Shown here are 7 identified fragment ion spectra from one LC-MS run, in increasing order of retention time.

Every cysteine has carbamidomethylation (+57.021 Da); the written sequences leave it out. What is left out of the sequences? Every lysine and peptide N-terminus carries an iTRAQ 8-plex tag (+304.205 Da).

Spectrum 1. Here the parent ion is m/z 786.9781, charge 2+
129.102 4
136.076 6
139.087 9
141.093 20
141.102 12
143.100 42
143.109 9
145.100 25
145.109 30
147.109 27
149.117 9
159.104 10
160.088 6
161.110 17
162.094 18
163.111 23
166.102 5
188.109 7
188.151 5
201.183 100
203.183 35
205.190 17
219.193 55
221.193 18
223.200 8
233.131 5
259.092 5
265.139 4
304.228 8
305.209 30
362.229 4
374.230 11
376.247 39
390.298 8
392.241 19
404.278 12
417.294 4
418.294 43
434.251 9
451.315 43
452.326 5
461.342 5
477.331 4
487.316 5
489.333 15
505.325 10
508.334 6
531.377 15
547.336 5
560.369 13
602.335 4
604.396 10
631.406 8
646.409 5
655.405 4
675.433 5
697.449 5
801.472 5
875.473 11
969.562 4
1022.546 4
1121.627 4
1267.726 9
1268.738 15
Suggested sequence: SIVAGSVFGK
Estimated probability: 0.90
Chemical formula: C58[13C]14H121N17[15N]2O19 | Monoisotopic mass: 1571.9497 Da | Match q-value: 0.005
Peaks accounted for:
129.102 4 ?
136.076 6 ?
139.087 9 ?
141.093 20 ?
141.102 12 ?
143.100 42 ?
143.109 9 ?
145.100 25 ?
145.109 30 ?
147.109 27 ?
149.117 9 ?
159.104 10 ?
160.088 6 ?
161.110 17 ?
162.094 18 ?
163.111 23 ?
166.102 5 ?
188.109 7 ?
188.151 5 ?
201.183 100 ?
203.183 35 ?
205.190 17 ?
219.193 55 ?
221.193 18 ?
223.200 8 ?
233.131 5 ?
259.092 5 ?
265.139 4 ?
304.228 8 ?
305.209 30 whole tag
362.229 4 ?
374.230 11 ?
376.247 39 ?
390.298 8 ?
392.241 19 b1
404.278 12 ?
417.294 4 ?
418.294 43 ?
434.251 9 ?
451.315 43 y1
452.326 5 ?
461.342 5 ?
477.331 4 a2
487.316 5 b2-H2O
489.333 15 ?
505.325 10 b2
508.334 6 y2
531.377 15 ?
547.336 5 ?
560.369 13 ?
602.335 4 ?
604.396 10 b3
631.406 8 ?
646.409 5 ?
655.405 4 y3
675.433 5 b4
697.449 5 ?
801.472 5 b6-H2O
875.473 11 ?
969.562 4 y7
1022.546 4 ?
1121.627 4 ?
1267.726 9 ?
1268.738 15 ?

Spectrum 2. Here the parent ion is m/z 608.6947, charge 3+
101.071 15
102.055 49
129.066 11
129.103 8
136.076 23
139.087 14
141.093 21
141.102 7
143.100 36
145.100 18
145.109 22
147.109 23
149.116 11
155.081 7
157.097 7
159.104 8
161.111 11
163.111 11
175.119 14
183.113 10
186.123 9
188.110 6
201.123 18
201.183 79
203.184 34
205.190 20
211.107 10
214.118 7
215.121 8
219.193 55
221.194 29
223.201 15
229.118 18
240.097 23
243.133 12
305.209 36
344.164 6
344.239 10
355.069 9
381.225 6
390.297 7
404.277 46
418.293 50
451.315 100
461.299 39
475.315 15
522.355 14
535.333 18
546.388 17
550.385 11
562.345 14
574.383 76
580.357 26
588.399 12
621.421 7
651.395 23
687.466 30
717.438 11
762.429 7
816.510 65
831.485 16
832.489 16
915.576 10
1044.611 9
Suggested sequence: VGLIEVEQAEK picked at isotope +1
Estimated probability: 0.99
Chemical formula: C67[13C]14H139N19[15N]2O25 | Monoisotopic mass: 1822.0661 Da | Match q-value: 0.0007
Peaks accounted for:
101.071 15 Q immonium
102.055 49 E immonium
129.066 11 ?
129.103 8 ?
136.076 23 ?
139.087 14 ?
141.093 21 ?
141.102 7 ?
143.100 36 ?
145.100 18 ?
145.109 22 ?
147.109 23 ?
149.116 11 ?
155.081 7 ?
157.097 7 ?
159.104 8 ?
161.111 11 ?
163.111 11 ?
175.119 14 ?
183.113 10 ?
186.123 9 ?
188.110 6 ?
201.123 18 ?
201.183 79 ?
203.184 34 ?
205.190 20 ?
211.107 10 ?
214.118 7 ?
215.121 8 ?
219.193 55 ?
221.194 29 ?
223.201 15 ?
229.118 18 ?
240.097 23 ?
243.133 12 ?
305.209 36 whole tag
344.164 6 ?
344.239 10 ?
355.069 9 ?
381.225 6 y4-H2O++
390.297 7 ?
404.277 46 b1
418.293 50 ?
451.315 100 y1
461.299 39 b2
475.315 15 ?
522.355 14 ?
535.333 18 ?
546.388 17 a3
550.385 11 ?
562.345 14 y2-H2O
574.383 76 b3
580.357 26 y2
588.399 12 ?
621.421 7 ?
651.395 23 y3
687.466 30 b4
717.438 11 ?
762.429 7 y4-NH3
816.510 65 b5
831.485 16 ?
832.489 16 ?
915.576 10 b6
1044.611 9 b7

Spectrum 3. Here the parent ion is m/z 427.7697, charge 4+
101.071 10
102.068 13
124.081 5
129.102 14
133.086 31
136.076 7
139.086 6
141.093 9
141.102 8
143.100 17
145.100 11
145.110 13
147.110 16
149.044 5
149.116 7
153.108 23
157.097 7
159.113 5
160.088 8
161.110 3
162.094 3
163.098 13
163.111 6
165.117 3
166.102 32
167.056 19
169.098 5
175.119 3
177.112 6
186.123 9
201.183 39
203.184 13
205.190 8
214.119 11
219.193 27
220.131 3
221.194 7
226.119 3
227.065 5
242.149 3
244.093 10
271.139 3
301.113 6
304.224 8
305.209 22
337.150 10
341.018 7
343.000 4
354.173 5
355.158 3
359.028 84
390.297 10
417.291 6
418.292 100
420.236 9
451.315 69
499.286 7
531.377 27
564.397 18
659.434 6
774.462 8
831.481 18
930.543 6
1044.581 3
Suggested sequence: LIQDGVNVLK picked at isotope +1
Estimated probability: 0.98
Chemical formula: C63[13C]14H135N19[15N]2O21 | Monoisotopic mass: 1706.0552 Da | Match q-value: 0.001
Peaks accounted for:
101.071 10 Q immonium
102.068 13 ?
124.081 5 ?
129.102 14 ?
133.086 31 ?
136.076 7 ?
139.086 6 ?
141.093 9 ?
141.102 8 ?
143.100 17 ?
145.100 11 ?
145.110 13 ?
147.110 16 ?
149.044 5 ?
149.116 7 ?
153.108 23 ?
157.097 7 ?
159.113 5 ?
160.088 8 ?
161.110 3 ?
162.094 3 ?
163.098 13 ?
163.111 6 ?
165.117 3 ?
166.102 32 ?
167.056 19 ?
169.098 5 ?
175.119 3 ?
177.112 6 ?
186.123 9 ?
201.183 39 ?
203.184 13 ?
205.190 8 ?
214.119 11 ?
219.193 27 ?
220.131 3 ?
221.194 7 ?
226.119 3 ?
227.065 5 ?
242.149 3 ?
244.093 10 ?
271.139 3 int(GVN)
301.113 6 int(QDG)
304.224 8 ?
305.209 22 whole tag
337.150 10 ?
341.018 7 ?
343.000 4 ?
354.173 5 ?
355.158 3 ?
359.028 84 ?
390.297 10 a1
417.291 6 ?
418.292 100 b1
420.236 9 ?
451.315 69 y1
499.286 7 ?
531.377 27 b2
564.397 18 y2
659.434 6 b3
774.462 8 b4
831.481 18 b5
930.543 6 b6
1044.581 3 b7

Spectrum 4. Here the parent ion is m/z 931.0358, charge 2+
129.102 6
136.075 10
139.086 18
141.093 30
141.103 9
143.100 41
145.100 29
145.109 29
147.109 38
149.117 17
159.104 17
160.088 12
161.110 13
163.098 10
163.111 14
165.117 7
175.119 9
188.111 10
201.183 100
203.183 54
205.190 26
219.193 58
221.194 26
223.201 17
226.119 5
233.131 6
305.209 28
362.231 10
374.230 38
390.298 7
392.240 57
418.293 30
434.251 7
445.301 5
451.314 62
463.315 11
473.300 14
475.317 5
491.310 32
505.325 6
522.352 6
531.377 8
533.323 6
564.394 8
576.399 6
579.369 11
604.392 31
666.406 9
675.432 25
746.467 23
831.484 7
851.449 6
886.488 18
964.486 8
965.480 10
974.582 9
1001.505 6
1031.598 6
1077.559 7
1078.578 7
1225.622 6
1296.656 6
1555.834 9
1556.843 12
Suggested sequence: SVLAALDGYSGAK picked at isotope +1
Estimated probability: 0.99
Chemical formula: C69[13C]14H138N20[15N]2O25 | Monoisotopic mass: 1859.0614 Da | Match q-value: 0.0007
Peaks accounted for:
129.102 6 ?
136.075 10 Y immonium
139.086 18 ?
141.093 30 ?
141.103 9 ?
143.100 41 ?
145.100 29 ?
145.109 29 ?
147.109 38 ?
149.117 17 ?
159.104 17 ?
160.088 12 ?
161.110 13 ?
163.098 10 ?
163.111 14 ?
165.117 7 ?
175.119 9 ?
188.111 10 ?
201.183 100 ?
203.183 54 ?
205.190 26 ?
219.193 58 ?
221.194 26 ?
223.201 17 ?
226.119 5 ?
233.131 6 ?
305.209 28 whole tag
362.231 10 ?
374.230 38 ?
390.298 7 ?
392.240 57 b1
418.293 30 ?
434.251 7 ?
445.301 5 ?
451.314 62 y1
463.315 11 a2
473.300 14 b2-H2O
475.317 5 ?
491.310 32 b2
505.325 6 y2-NH3
522.352 6 y2
531.377 8 ?
533.323 6 ?
564.394 8 ?
576.399 6 a3
579.369 11 y3
604.392 31 b3
666.406 9 y4
675.432 25 b4
746.467 23 b5
831.484 7 ?
851.449 6 ?
886.488 18 y6
964.486 8 ?
965.480 10 ?
974.582 9 b7
1001.505 6 y7
1031.598 6 b8
1077.559 7 ?
1078.578 7 ?
1225.622 6 ?
1296.656 6 ?
1555.834 9 ?
1556.843 12 ?

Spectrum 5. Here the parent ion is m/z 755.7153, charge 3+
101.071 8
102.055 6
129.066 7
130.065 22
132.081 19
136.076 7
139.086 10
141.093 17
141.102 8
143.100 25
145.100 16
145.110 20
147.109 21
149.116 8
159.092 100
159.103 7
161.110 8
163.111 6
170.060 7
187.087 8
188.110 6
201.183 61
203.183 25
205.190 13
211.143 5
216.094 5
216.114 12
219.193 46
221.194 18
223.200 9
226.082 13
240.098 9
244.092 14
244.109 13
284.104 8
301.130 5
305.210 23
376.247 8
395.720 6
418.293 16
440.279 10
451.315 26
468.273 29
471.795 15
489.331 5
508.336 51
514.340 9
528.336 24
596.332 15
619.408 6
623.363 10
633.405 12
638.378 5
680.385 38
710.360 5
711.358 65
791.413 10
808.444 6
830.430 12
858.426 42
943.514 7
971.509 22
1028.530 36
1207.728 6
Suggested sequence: YQDFLGWNEQGDGK
Estimated probability: 0.99
Chemical formula: C88[13C]14H149N25[15N]2O31 | Monoisotopic mass: 2264.1323 Da | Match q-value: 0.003
Peaks accounted for:
101.071 8 Q immonium
102.055 6 E immonium
129.066 7 ?
130.065 22 ?
132.081 19 ?
136.076 7 Y immonium
139.086 10 ?
141.093 17 ?
141.102 8 ?
143.100 25 ?
145.100 16 ?
145.110 20 ?
147.109 21 ?
149.116 8 ?
159.092 100 W immonium
159.103 7 ?
161.110 8 ?
163.111 6 ?
170.060 7 ?
187.087 8 ?
188.110 6 ?
201.183 61 ?
203.183 25 ?
205.190 13 ?
211.143 5 ?
216.094 5 ?
216.114 12 ?
219.193 46 ?
221.194 18 ?
223.200 9 ?
226.082 13 ?
240.098 9 ?
244.092 14 int(QD)
244.109 13 ?
284.104 8 ?
301.130 5 int(WN)
305.210 23 whole tag
376.247 8 ?
395.720 6 y5-H2O++
418.293 16 ?
440.279 10 a1
451.315 26 y1
468.273 29 b1
471.795 15 ?
489.331 5 ?
508.336 51 y2
514.340 9 ?
528.336 24 ?
596.332 15 b2
619.408 6 ?
623.363 10 y3
633.405 12 ?
638.378 5 ?
680.385 38 y4
710.360 5 ?
711.358 65 b3
791.413 10 y5-NH3
808.444 6 y5
830.430 12 a4
858.426 42 b4
943.514 7 a5
971.509 22 b5
1028.530 36 b6
1207.728 6 ?

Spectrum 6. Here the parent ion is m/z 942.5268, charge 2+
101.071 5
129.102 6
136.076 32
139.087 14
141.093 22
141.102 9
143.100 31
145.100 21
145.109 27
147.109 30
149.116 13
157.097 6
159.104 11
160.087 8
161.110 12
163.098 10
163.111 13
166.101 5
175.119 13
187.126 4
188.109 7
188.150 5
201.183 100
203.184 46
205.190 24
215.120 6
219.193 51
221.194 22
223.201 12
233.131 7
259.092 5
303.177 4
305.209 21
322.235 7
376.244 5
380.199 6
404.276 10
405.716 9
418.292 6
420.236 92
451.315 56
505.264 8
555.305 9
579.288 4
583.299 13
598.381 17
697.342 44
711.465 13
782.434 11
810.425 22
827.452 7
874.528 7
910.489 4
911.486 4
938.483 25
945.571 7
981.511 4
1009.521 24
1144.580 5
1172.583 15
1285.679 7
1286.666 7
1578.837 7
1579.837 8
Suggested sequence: DYNLQAYLFK picked at isotope +1
Estimated probability: 0.99
Chemical formula: C75[13C]14H135N19[15N]2O23 | Monoisotopic mass: 1882.0450 Da | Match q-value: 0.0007
Peaks accounted for:
101.071 5 Q immonium
129.102 6 ?
136.076 32 Y immonium
139.087 14 ?
141.093 22 ?
141.102 9 ?
143.100 31 ?
145.100 21 ?
145.109 27 ?
147.109 30 ?
149.116 13 ?
157.097 6 ?
159.104 11 ?
160.087 8 ?
161.110 12 ?
163.098 10 ?
163.111 13 ?
166.101 5 ?
175.119 13 ?
187.126 4 ?
188.109 7 ?
188.150 5 ?
201.183 100 ?
203.184 46 ?
205.190 24 ?
215.120 6 ?
219.193 51 ?
221.194 22 ?
223.201 12 ?
233.131 7 ?
259.092 5 ?
303.177 4 ?
305.209 21 whole tag
322.235 7 ?
376.244 5 ?
380.199 6 ?
404.276 10 ?
405.716 9 ?
418.292 6 ?
420.236 92 b1
451.315 56 y1
505.264 8 ?
555.305 9 a2
579.288 4 ?
583.299 13 b2
598.381 17 y2
697.342 44 b3
711.465 13 y3
782.434 11 a4
810.425 22 b4
827.452 7 ?
874.528 7 y4
910.489 4 a5
911.486 4 a5 M+1
938.483 25 b5
945.571 7 y5
981.511 4 ?
1009.521 24 b6
1144.580 5 a7
1172.583 15 b7
1285.679 7 ?
1286.666 7 ?
1578.837 7 ?
1579.837 8 ?

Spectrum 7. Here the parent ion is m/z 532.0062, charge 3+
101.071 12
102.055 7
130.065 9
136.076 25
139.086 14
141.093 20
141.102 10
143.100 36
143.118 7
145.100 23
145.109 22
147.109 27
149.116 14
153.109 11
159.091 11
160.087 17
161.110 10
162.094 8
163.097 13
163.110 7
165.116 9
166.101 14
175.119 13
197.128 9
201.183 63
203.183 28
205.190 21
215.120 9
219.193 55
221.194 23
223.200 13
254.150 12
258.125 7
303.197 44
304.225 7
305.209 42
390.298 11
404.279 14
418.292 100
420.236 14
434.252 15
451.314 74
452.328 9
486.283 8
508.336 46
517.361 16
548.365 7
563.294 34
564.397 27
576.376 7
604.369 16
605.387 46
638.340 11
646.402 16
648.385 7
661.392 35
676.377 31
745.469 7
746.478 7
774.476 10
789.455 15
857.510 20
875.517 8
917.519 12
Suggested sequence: IWGLTLPGK picked at isotope +1
Estimated probability: 0.99
Chemical formula: C62[13C]14H125N17[15N]2O17 | Monoisotopic mass: 1591.9911 Da | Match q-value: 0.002
Peaks accounted for:
101.071 12 ?
102.055 7 ?
130.065 9 ?
136.076 25 ?
139.086 14 ?
141.093 20 ?
141.102 10 ?
143.100 36 ?
143.118 7 ?
145.100 23 ?
145.109 22 ?
147.109 27 ?
149.116 14 ?
153.109 11 ?
159.091 11 W immonium
160.087 17 ?
161.110 10 ?
162.094 8 ?
163.097 13 ?
163.110 7 ?
165.116 9 ?
166.101 14 ?
175.119 13 ?
197.128 9 ?
201.183 63 ?
203.183 28 ?
205.190 21 ?
215.120 9 ?
219.193 55 ?
221.194 23 ?
223.200 13 ?
254.150 12 ?
258.125 7 ?
303.197 44 y3++
304.225 7 ?
305.209 42 whole tag
390.298 11 a1
404.279 14 ?
418.292 100 b1
420.236 14 ?
434.252 15 ?
451.314 74 y1
452.328 9 ?
486.283 8 ?
508.336 46 y2
517.361 16 ?
548.365 7 ?
563.294 34 ?
564.397 27 ?
576.376 7 a2
604.369 16 b2
605.387 46 y3
638.340 11 ?
646.402 16 ?
648.385 7 ?
661.392 35 b3
676.377 31 ?
745.469 7 ?
746.478 7 a4
774.476 10 b4
789.455 15 ?
857.510 20 b5-H2O
875.517 8 b5
917.519 12 ?

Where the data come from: In terms of species, the sample is from Microcystis aeruginosa. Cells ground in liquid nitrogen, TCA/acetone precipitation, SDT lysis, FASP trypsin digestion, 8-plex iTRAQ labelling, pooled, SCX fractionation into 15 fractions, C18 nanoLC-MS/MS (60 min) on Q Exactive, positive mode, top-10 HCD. Sample details: strain: FACHB-905; material: cells; medium: BG-11 with varied phosphorus; time: 7 days; mixed conditions: phosphorus 5.4 mg/L (2 replicates), 0.054 mg/L (3 replicates), 0 mg/L (3 replicates); fraction: SCX fraction 6. Protein cleavage by trypsin. Instrument = Q Exactive HF; fragmentation = HCD.